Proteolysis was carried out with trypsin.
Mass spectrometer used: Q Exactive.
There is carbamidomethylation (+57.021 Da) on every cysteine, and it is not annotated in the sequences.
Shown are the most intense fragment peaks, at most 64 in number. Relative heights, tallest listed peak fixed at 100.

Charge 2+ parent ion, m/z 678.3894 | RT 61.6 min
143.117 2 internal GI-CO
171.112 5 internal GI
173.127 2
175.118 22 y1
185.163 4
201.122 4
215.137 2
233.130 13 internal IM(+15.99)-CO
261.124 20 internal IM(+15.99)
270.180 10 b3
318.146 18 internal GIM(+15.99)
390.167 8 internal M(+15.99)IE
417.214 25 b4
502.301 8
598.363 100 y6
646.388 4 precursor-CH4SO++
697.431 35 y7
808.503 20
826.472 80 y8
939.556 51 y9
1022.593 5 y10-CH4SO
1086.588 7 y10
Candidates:
1. VGIM(+15.99)IEVPAAALR 99%
PTMs: oxidation on M4 | Monoisotopic mass: 1354.7643 Da | Precursor error: -0.0 ppm | Backbone bonds with an ion: 6 of 12 | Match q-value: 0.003